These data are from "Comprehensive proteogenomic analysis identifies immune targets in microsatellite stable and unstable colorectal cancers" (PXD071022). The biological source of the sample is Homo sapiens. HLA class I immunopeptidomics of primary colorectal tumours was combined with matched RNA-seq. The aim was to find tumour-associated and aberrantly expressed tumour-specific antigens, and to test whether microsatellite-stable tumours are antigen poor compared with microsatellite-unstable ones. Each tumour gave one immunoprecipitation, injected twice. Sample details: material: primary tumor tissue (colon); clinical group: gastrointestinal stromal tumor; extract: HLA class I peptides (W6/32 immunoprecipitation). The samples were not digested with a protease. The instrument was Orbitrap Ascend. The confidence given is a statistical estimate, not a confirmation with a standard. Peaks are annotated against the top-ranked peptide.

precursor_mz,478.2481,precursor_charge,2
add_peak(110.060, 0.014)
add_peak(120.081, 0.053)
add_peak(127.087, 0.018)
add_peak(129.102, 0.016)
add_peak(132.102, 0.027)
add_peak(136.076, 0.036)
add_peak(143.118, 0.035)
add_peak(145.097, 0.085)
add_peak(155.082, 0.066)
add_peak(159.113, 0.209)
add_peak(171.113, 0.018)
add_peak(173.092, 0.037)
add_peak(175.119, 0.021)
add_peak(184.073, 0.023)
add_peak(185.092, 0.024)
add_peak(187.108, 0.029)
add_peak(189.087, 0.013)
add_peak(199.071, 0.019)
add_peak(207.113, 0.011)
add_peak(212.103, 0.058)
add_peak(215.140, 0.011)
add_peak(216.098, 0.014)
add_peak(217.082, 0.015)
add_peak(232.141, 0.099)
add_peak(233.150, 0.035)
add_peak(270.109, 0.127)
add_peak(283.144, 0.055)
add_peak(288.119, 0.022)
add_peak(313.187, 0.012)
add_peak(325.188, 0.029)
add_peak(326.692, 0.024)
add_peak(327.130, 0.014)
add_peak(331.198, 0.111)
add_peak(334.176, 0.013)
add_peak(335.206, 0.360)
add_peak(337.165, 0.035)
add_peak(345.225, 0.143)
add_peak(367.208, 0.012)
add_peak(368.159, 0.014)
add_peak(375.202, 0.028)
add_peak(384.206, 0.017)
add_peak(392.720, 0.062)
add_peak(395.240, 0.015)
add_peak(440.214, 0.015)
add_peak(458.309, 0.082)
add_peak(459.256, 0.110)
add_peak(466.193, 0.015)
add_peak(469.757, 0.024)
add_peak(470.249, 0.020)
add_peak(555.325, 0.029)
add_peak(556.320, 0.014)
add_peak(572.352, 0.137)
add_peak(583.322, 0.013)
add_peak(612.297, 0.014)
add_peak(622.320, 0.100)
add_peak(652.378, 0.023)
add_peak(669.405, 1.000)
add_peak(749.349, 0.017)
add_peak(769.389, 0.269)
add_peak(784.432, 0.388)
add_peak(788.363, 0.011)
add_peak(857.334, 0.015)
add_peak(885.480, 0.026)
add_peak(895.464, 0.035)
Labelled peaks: 331.198 -> y_3, 459.256 -> y_5, 622.320 -> y_6, 769.389 -> y_7, 187.108 -> b_2, 334.176 -> b_3, 129.102 -> y_1-H2O, 313.187 -> y_3-H2O, 159.113 -> a_2, 368.159 -> internal-FYG, 120.081 -> immonium F, 136.076 -> immonium Y
Suggested sequence: SVFYGAPSK
Probability: 0.99
Calculated mass: 954.4811 Da
Bond coverage: 4 of 8
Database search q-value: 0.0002
Precursor neutral mass: 954.482 Da
Looks chimeric with: ATDPNILGR/2 at m/z 478.76, with 173.092 -> b_2, 175.119 -> y_1, 232.141 -> y_2, 288.119 -> b_3, 345.225 -> y_3, 458.309 -> y_4, 572.352 -> y_5, 612.297 -> b_6, 669.405 -> y_6, 784.432 -> y_7, 885.480 -> y_8